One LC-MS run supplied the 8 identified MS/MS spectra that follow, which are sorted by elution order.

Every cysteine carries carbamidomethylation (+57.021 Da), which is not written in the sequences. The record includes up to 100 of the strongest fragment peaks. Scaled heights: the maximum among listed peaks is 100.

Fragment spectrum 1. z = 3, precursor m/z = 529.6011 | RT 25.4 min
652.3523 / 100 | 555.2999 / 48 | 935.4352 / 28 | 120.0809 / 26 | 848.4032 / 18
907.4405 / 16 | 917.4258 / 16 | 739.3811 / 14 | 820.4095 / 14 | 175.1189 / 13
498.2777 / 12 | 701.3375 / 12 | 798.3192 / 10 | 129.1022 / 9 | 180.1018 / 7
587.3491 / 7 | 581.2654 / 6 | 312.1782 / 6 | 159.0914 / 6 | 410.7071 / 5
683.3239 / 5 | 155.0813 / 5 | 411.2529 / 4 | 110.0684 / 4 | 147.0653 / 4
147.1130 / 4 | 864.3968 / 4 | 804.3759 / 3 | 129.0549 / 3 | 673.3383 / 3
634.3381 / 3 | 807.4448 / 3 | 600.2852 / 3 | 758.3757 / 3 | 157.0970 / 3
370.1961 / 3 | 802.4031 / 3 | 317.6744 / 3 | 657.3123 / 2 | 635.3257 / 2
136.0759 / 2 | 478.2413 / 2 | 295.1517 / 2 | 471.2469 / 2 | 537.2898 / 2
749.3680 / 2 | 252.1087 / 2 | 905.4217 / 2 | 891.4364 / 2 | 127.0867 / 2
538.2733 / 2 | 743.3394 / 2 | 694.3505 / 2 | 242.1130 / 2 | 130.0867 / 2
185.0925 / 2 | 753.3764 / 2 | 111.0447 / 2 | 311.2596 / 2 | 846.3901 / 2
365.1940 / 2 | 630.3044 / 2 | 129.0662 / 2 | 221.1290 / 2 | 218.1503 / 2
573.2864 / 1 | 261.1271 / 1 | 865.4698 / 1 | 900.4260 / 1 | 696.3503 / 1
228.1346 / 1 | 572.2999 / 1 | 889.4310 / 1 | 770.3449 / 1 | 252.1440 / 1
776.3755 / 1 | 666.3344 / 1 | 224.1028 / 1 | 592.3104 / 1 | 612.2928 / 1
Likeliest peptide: AGWRETFSPGSVHR (confidence 99%)
Chemical formula: C70H103N23O20; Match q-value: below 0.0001; Residues the ladder does not order: W3-R4, S11-V12
Explained peaks:
mz,ion
120.08,immonium F
127.09,internal PG-CO
129.07,b2
155.08,internal PG
157.10,internal SP-CO
159.09,immonium W
175.12,y1
185.09,internal SP
224.10,internal SPG-H2O
242.11,internal SPG
295.15,y2-NH3
312.18,y2
317.67,y6-H2O(2+)
370.20,y7(2+)
471.25,b4
478.24,internal PGSVH
498.28,y4
537.29,y5-H2O
538.27,y5-NH3
555.30,y5
600.29,b5
634.34,y6-H2O
635.33,y6-NH3
652.35,y6
673.34,a6
683.32,b6-H2O
701.34,b6
739.38,y7
749.37,y13-H2O(2+)
758.38,y13(2+)
820.41,a7
848.40,b7
907.44,a8
917.43,b8-H2O
935.44,b8

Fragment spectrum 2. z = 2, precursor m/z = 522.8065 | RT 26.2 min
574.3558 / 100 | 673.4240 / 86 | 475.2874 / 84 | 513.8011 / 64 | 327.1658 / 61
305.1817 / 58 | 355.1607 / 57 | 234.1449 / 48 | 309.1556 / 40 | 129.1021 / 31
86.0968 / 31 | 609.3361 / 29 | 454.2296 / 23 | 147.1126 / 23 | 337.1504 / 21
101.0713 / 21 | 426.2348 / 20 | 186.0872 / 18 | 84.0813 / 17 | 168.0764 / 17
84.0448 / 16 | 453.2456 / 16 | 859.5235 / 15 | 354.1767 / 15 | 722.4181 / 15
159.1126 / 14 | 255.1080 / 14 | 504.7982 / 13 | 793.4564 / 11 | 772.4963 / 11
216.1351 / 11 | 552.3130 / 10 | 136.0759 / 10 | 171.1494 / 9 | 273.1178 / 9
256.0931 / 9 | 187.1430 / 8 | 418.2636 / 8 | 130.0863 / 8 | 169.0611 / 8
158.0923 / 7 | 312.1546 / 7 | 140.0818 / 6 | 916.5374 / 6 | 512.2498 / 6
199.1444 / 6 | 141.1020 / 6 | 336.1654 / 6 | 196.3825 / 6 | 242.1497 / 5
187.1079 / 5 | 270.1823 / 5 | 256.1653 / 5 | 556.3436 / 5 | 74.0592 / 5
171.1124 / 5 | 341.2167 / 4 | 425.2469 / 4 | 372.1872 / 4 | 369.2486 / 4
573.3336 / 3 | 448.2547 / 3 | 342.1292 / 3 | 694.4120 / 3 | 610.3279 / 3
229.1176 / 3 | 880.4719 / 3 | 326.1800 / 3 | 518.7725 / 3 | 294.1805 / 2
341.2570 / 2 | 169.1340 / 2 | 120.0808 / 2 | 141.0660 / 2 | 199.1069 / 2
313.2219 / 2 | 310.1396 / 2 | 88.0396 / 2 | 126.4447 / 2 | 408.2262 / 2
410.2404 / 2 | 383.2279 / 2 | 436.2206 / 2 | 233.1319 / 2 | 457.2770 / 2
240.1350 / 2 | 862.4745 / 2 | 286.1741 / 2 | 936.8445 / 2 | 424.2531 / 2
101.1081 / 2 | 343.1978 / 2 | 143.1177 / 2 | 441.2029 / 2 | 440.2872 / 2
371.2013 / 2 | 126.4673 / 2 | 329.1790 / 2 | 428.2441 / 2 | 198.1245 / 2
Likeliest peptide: QGSVVVGIASK (confidence 99%)
Chemical formula: C45H81N13O15; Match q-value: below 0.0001; Residues the ladder does not order: none
Explained peaks:
mz,ion
84.04,immonium Q-NH3
84.08,immonium K-NH3
86.10,immonium L/I
101.07,a1
101.11,immonium K
129.10,y1-H2O
130.09,y1-NH3
143.12,internal GI-CO
147.11,y1
158.09,a2
159.11,internal SV-CO
168.08,b2-H2O
169.06,b2-NH3
171.11,internal GI
171.15,internal VV-CO
186.09,b2
187.11,internal SV
199.14,internal VV
216.14,y2-H2O
234.14,y2
242.15,internal GIA
255.11,b3-H2O
256.09,b3-NH3
256.17,internal VVG
270.18,internal VGI
273.12,b3
286.17,internal SVV
305.18,y3
329.18,internal GIAS
341.22,internal VGIA
343.20,internal GSVV
354.18,b4-H2O
355.16,b4-NH3
369.25,internal VVGI
372.19,b4
418.26,y4
453.25,b5-H2O
454.23,b5-NH3
457.28,y5-H2O
475.29,y5
513.80,parent-H2O(2+)
552.31,b6-H2O
556.34,y6-H2O
574.36,y6
609.34,b7-H2O
673.42,y7
722.42,b8-H2O
772.50,y8
793.46,b9-H2O
859.52,y9
916.54,y10

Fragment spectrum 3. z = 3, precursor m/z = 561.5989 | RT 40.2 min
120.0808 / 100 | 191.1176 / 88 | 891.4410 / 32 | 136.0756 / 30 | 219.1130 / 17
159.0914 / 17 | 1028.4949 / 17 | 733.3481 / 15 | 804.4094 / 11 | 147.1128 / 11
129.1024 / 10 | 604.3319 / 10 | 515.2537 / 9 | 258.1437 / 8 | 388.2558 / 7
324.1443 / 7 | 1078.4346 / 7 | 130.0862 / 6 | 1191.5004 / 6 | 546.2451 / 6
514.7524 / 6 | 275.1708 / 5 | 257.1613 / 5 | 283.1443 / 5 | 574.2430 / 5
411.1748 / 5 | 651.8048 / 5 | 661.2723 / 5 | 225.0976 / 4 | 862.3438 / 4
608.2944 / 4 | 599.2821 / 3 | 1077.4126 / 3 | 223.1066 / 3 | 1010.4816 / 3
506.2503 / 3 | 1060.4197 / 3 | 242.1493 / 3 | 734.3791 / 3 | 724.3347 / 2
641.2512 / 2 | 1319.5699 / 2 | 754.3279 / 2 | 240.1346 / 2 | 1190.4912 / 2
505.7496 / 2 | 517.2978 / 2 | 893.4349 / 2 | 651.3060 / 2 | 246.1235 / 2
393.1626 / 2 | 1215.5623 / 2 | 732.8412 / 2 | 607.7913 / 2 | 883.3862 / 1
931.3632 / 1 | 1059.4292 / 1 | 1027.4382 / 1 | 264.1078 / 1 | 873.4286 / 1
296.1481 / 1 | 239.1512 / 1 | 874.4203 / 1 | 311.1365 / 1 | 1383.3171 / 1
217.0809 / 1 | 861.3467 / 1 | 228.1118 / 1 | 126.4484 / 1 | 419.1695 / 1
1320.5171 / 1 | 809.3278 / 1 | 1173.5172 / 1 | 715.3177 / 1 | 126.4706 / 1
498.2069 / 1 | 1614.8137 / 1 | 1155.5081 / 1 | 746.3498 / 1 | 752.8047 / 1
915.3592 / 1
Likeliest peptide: AFYSWHSAESELQK (confidence 99%)
Chemical formula: C77H107N19O24; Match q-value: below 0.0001; Residues the ladder does not order: A1-F2, A8-E9
Explained peaks:
mz,ion
120.08,immonium F
129.10,y1-H2O
130.09,y1-NH3
136.08,immonium Y
147.11,y1
159.09,immonium W
191.12,a2
217.08,internal ES
219.11,b2
225.10,internal HS
242.15,internal LQ
257.16,y2-H2O
258.14,y2-NH3
275.17,y2
283.14,internal FY-CO
296.15,internal WH-CO
311.14,internal FY
324.14,internal WH
388.26,y3
411.17,internal SWH
498.21,internal SWHS
505.75,y9-H2O(2+)
514.75,y9(2+)
517.30,y4
574.24,internal YSWH
599.28,y10-NH3(2+)
604.33,y5
607.79,y10(2+)
651.31,y11(2+)
724.33,y12-NH3(2+)
732.84,y12(2+)
804.41,y7
873.43,y8-H2O
874.42,y8-NH3
891.44,y8
1010.48,y9-H2O
1028.49,y9

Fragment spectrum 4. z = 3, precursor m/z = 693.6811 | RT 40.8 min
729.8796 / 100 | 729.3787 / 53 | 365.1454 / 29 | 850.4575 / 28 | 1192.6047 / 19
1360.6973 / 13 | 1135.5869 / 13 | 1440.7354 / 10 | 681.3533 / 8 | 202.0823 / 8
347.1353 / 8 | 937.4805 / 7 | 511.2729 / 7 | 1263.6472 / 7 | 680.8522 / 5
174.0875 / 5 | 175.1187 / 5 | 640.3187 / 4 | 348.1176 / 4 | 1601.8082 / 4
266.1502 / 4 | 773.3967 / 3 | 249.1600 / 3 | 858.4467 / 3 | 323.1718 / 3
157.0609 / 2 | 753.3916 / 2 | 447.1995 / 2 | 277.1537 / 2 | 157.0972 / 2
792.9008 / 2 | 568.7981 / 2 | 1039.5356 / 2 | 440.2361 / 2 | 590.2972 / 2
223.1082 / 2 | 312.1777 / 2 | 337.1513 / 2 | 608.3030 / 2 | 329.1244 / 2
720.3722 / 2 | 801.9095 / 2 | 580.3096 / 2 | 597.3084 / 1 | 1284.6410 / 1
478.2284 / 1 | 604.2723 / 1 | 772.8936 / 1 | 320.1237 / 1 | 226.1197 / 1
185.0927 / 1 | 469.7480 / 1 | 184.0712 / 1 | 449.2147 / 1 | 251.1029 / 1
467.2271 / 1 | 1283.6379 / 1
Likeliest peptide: NSYLGSPPAGPTSPLEAQHR (confidence 99%)
Chemical formula: C90H139N27O30; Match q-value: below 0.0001; Residues the ladder does not order: N1-S2, P11-T12, P14-L15
Explained peaks:
mz,ion
157.10,internal SP-CO
174.09,a2
175.12,y1
184.07,b2-H2O
185.09,internal SP
202.08,b2
223.11,internal SY-CO
226.12,internal PAG
249.16,internal YL-CO
251.10,internal SY
266.15,internal PPA
277.15,internal YL
312.18,y2
323.17,internal PPAG
337.15,a3
347.14,b3-H2O
348.12,b3-NH3
365.15,b3
440.24,y3
478.23,b4
511.27,y4
604.27,b6-H2O
640.32,y5
680.85,y13(2+)
720.37,y14-H2O(2+)
729.38,y14(2+)
772.89,y15(2+)
850.46,y7
937.48,y8
1135.59,y10
1192.60,y11
1263.65,y12
1360.70,y13
1440.74,y14-NH3
1601.81,y16

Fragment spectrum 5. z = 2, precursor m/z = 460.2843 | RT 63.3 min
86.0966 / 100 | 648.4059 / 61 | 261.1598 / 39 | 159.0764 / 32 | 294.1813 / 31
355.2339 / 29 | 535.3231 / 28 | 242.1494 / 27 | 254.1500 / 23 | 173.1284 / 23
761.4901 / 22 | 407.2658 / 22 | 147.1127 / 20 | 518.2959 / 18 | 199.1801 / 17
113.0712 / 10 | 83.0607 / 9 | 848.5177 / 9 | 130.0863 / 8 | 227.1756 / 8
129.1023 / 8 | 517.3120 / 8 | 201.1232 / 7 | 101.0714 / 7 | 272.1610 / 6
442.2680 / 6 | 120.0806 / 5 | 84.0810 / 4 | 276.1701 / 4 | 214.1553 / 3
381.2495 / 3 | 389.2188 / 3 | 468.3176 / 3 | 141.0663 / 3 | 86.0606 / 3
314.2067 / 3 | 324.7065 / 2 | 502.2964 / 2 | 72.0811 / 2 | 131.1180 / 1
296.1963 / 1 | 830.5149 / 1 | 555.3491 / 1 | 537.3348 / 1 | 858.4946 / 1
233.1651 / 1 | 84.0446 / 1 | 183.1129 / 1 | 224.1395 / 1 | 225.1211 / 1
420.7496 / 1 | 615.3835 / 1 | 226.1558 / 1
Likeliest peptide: ASLLQIFK (confidence 99%)
Chemical formula: C44H74N10O11; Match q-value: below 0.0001; Residues the ladder does not order: none
Explained peaks:
mz,ion
84.04,immonium Q-NH3
84.08,immonium K-NH3
86.10,immonium L/I
101.07,immonium Q
120.08,immonium F
129.10,y1-H2O
130.09,y1-NH3
141.07,b2-H2O
147.11,y1
159.08,b2
173.13,internal SL-CO
183.11,internal SL-H2O
199.18,internal LL-CO
201.12,internal SL
214.16,internal LQ-CO
227.18,internal LL
233.17,internal IF-CO
242.15,internal LQ
254.15,b3-H2O
261.16,internal IF
272.16,b3
276.17,y2-H2O
294.18,y2
296.20,internal SLL-H2O
314.21,internal SLL
324.71,y5(2+)
355.23,internal LLQ
381.25,y6(2+)
389.22,internal QIF
407.27,y3
442.27,internal SLLQ
468.32,internal LLQI
517.31,y4-H2O
518.30,y4-NH3
535.32,y4
648.41,y5
761.49,y6
830.51,y7-H2O
848.52,y7

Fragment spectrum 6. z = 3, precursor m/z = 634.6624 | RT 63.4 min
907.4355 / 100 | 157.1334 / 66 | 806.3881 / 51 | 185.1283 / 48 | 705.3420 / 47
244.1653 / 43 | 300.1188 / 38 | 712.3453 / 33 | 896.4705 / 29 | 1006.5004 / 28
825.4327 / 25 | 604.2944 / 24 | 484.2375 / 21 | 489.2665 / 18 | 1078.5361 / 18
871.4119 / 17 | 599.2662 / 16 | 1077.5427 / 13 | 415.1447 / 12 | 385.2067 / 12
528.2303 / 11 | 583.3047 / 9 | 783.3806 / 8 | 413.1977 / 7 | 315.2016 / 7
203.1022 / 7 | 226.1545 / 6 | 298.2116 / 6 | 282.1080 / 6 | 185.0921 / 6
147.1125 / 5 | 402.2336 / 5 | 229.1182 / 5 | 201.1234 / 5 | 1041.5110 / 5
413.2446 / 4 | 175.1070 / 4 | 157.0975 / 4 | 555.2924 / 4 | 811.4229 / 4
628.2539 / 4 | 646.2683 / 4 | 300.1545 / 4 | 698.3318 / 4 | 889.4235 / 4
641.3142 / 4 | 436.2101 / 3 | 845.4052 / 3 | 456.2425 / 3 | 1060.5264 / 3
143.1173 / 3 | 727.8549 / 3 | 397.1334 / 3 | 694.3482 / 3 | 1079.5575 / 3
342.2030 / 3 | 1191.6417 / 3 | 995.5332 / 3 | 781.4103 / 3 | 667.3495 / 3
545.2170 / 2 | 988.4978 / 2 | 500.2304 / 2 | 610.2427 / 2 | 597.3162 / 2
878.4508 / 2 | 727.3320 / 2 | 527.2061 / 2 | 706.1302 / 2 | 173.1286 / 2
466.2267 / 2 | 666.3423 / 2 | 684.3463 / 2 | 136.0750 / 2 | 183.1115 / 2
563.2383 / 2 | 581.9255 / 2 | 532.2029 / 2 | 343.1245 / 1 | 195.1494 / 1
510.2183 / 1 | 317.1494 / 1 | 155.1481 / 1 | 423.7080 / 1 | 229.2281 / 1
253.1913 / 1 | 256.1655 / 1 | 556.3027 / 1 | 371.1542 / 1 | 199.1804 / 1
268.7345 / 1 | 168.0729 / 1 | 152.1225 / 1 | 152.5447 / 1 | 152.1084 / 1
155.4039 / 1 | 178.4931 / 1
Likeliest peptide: ALLDPSDIAVTTTDSSAPK (confidence 99%)
Chemical formula: C81H136N20O32; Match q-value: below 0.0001; Residues the ladder does not order: A1-L2, D4-D7
Explained peaks:
mz,ion
147.11,y1
157.10,internal PS-CO
157.13,a2
173.13,internal VT-CO
175.11,internal TT-CO
183.11,internal VT-H2O
185.09,internal PS
185.13,b2
201.12,internal VT
203.10,internal TT
226.15,y2-H2O
229.12,internal LD
244.17,y2
282.11,internal DPS-H2O
298.21,b3
300.12,internal DPS
300.15,internal DIA
315.20,y3
342.20,internal LLD
385.21,y4-NH3
402.23,y4
415.14,internal DPSD
484.24,internal PSDIA
489.27,y5
583.30,internal PSDIAV
604.29,y6
705.34,y7
712.35,b7
806.39,y8
825.43,b8
889.42,y9-H2O
896.47,b9
907.44,y9
988.50,y10-H2O
995.53,b10
1006.50,y10
1077.54,y11

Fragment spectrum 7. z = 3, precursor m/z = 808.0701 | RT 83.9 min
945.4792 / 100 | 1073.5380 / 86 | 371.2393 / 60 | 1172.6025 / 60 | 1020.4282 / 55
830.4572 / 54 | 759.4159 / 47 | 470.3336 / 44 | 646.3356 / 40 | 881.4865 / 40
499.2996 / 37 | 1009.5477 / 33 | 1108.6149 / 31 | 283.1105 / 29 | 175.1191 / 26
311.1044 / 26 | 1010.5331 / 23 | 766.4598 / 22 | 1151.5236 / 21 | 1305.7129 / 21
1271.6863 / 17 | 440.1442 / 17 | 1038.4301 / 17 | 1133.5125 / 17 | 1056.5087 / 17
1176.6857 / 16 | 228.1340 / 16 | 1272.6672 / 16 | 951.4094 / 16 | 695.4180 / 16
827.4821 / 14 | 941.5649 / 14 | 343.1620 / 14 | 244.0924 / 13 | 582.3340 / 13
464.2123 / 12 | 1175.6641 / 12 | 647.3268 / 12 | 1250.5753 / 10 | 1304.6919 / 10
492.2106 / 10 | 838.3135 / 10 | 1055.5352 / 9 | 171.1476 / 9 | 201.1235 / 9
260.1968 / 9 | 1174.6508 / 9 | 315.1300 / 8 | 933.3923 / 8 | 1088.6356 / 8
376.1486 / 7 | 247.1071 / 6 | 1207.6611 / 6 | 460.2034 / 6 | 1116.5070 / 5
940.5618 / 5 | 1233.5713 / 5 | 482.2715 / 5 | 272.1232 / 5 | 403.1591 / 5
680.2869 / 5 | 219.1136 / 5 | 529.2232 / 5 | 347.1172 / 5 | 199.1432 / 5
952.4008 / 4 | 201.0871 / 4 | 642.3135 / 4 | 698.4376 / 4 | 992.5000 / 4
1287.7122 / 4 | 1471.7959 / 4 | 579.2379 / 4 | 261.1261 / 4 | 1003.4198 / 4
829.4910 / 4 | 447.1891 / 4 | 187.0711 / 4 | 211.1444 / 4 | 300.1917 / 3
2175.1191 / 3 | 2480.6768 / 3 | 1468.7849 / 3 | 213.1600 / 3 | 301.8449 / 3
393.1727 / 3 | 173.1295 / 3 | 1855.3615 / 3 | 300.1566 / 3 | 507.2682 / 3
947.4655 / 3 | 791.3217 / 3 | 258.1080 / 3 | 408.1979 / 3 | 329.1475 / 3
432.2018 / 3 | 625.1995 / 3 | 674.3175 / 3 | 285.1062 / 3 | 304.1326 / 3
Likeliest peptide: AAEGYSGSDISIVVQDALM[Oxidation]QPVR (confidence 99%)
Chemical formula: C103H168N28O37S; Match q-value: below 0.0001; Residues the ladder does not order: A1-E3, G7-D9, P21-V22
Explained peaks:
mz,ion
171.15,internal VV-CO
173.13,internal IS-CO
175.12,y1
187.07,internal EG
199.14,internal VV
201.09,internal AE
201.12,internal IS
213.16,internal IV
228.13,internal VQ
244.09,internal QD
258.11,internal AEG
261.13,internal LM[Oxidation]
272.12,b3
300.16,internal DAL
300.19,internal SIV
315.13,internal QDA
329.15,b4
343.16,internal VQD
347.12,internal SGSD
371.24,y3
447.19,internal DALM[Oxidation]
464.21,a5
482.27,y4-NH3
492.21,b5
499.30,y4
579.24,b6
582.33,y5-CH4SO
646.34,y5
695.42,y6-CH4SO
759.42,y6
766.46,y7-CH4SO
830.46,y7
838.31,b9
881.49,y8-CH4SO
933.39,b10-H2O
945.48,y8
951.41,b10
1009.55,y9-CH4SO
1020.43,b11-H2O
1038.43,b11
1055.54,y9-H2O
1056.51,y9-NH3
1073.54,y9
1108.61,y10-CH4SO
1133.51,b12-H2O
1151.52,b12
1172.60,y10
1250.58,b13
1271.69,y11
1471.80,y13

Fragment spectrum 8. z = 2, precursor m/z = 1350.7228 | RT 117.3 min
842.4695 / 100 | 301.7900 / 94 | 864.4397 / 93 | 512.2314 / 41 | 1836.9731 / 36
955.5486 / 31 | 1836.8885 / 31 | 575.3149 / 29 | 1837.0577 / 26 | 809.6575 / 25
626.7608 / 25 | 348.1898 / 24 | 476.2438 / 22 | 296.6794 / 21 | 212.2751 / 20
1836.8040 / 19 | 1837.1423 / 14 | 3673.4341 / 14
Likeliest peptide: [Gln->pyro-Glu]-QKLPADLDPEQLDWILGPIVQSGGK (confidence 90%)
Chemical formula: C123H194N30O38; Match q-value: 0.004; Residues the ladder does not order: Q1-D8, P9-I15, G17-I19, S22-K25
Explained peaks:
mz,ion
348.19,y4
476.24,y5
512.23,internal PADLD
575.31,y6
842.47,y9
864.44,b8
955.55,y10
1836.97,y17

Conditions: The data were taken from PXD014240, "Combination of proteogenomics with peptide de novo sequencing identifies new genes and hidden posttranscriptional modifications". The biological material was derived from Sordaria macrospora. Sample details: strain: R19027 (wild type); genotype: wild type; genome: PRJNA391581; material: mycelium; time: 7 days; medium: BMM liquid medium; method: trypsin digestion, pH 8. The digest was prepared with trypsin.